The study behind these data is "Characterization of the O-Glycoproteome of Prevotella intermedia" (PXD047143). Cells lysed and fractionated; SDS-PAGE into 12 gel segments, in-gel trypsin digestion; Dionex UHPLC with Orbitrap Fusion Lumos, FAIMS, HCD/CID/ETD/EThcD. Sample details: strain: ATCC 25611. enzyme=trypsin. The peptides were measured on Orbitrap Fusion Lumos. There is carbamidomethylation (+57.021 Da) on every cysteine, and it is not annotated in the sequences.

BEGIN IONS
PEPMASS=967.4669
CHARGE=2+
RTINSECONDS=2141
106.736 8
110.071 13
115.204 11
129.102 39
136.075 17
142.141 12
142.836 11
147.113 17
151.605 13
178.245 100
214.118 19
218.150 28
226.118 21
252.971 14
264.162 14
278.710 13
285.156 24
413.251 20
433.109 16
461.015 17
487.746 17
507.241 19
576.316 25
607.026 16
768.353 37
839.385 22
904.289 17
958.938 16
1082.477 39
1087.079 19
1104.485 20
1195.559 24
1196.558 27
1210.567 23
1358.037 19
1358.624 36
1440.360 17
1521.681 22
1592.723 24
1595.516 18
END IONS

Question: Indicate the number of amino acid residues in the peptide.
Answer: Its length is 18 residues.

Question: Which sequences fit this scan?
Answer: KNVAYYIDQAGGFSSDAK
Certainty: firm
Close rivals: none found

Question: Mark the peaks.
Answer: [(129.102, "y1-H2O+"), (136.075, "Y immonium"), (147.113, "y1+"), (214.118, "int(NV)"), (218.150, "y2+"), (226.118, "b2-NH3+"), (285.156, "int(NVA)"), (413.251, "b4+"), (507.241, "y5+"), (576.316, "b5+"), (768.353, "y8+"), (839.385, "y9+"), (1082.477, "y11+"), (1195.559, "y12+"), (1196.558, "y12+ 13C"), (1358.624, "y13+"), (1521.681, "y14+"), (1592.723, "y15+")]

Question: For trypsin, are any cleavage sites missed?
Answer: 1, after K1.